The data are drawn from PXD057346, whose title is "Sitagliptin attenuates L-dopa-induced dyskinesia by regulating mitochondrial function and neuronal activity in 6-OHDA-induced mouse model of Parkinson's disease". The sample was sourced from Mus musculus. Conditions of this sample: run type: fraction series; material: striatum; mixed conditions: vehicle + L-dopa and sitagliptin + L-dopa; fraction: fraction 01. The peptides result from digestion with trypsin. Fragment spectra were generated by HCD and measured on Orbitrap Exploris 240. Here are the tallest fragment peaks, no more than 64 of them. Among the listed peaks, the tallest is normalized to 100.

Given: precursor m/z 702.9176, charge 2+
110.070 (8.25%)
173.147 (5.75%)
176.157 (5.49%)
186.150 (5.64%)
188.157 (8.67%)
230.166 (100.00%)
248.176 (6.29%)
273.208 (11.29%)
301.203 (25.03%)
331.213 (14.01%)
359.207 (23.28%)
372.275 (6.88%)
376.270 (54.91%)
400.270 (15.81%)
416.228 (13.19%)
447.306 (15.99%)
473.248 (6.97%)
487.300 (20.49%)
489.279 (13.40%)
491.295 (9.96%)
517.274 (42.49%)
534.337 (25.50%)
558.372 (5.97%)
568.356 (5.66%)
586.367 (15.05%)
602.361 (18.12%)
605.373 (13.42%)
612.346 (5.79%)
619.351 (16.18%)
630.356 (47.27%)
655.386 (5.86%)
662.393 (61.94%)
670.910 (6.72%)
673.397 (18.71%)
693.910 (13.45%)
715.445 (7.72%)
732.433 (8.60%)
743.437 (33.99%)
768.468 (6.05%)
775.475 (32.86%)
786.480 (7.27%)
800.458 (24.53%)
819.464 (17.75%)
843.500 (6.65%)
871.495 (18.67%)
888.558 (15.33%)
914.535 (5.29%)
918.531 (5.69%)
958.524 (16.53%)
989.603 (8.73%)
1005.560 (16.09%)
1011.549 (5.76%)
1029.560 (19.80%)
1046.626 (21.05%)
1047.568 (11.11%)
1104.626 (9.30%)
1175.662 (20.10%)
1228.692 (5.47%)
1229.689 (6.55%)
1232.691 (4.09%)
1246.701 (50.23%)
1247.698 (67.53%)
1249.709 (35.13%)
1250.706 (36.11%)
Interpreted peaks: 230.166 cleaved tag | 662.393 y(5)+ | 376.270 y(1)+ | 630.356 b(4)+ | 517.274 b(3)+ | 743.437 b(5)+ | 775.475 y(6)+ | 534.337 y(3)+ | 800.458 b(6)+ | 359.207 b(1)+ | 1046.626 y(9)+ | 1029.560 b(9)+ | 871.495 b(7)+ | 602.361 a(4)+ | 958.524 b(8)+ | 447.306 y(2)+ | 888.558 y(7)+ | 331.213 a(1)+ | 693.910 precursor-H2O++ | 605.373 y(4)+ | 489.279 a(3)+ | 416.228 b(2)+ | 989.603 y(8)+ | 715.445 a(5)+ | 843.500 a(7)+ | 612.346 b(4)-H2O+ | 1011.549 b(9)-H2O+
Plausible peptides:
  [TMT6plex]-EGTLLGASAK[TMT6plex] | 99%
Molecular formula: C56[13C]8H111N13[15N]2O19
Theoretical neutral mass: 1403.8390 Da
Share of listed intensity explained: 56%
Backbone bonds with an ion: 9 of 9
Taxon: Mus musculus
Measured neutral mass: 1403.821 Da
Residues whose order the peaks leave open: none